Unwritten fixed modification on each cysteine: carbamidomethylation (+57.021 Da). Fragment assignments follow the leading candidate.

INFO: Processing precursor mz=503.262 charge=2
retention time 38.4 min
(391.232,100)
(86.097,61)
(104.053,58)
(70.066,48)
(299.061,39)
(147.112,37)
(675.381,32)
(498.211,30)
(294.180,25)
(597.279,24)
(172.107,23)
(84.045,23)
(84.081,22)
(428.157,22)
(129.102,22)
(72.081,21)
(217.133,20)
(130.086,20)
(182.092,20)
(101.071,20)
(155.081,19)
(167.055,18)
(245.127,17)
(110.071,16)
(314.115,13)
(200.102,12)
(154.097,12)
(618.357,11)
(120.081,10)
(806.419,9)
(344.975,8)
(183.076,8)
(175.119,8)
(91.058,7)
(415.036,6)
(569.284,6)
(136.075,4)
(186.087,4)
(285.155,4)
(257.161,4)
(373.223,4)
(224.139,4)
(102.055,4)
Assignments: 70.066 Imm-P; 72.081 Imm-V; 84.045 Imm-Q-NH3; 84.081 Imm-K-NH3; 101.071 a1+; 104.053 Imm-M; 120.081 Imm-F; 129.102 y1-H2O+; 130.086 y1-NH3+; 147.112 y1+; 172.107 a2+; 182.092 b2-H2O+; 183.076 b2-NH3+; 186.087 GGA internal; 200.102 b2+; 217.133 PF-CO internal; 245.127 PF internal; 285.155 GGAV internal; 294.180 y2+; 314.115 b3-NH3+; 373.223 y3-H2O+; 391.232 y3+; 428.157 b5-NH3+; 498.211 b6-H2O+; 597.279 b7-H2O+; 618.357 y6+; 675.381 y7+; 806.419 y8+
Proposed sequence: QAMGGAVPFK (0.99)
Modifications: none
Molecular formula: C45H72N12O12S
Calculated monoisotopic mass: 1004.5113 Da
Intensity explained: 75%
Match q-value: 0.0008
Source protein: Phosphoserine phosphatase (PSPH, Q2KHU0)
Species: Bos taurus
Precursor neutral mass: 1004.509 Da

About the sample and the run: Organism: Bos taurus. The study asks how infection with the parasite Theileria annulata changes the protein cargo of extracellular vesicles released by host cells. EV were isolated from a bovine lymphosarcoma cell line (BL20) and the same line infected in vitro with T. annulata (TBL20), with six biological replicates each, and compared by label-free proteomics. Sample details: strain: TBL20 (BL20 infected with Theileria annulata Hissar); material: extracellular vesicles from culture supernatant; treatment: Theileria annulata infection; time: 12 hours conditioning; medium: RPMI with 20% EV-depleted fetal calf serum; extract: ultracentrifugation EV pellet, tryptic digest. Digestion of the proteins employed trypsin. Note that the instrument was Q Exactive.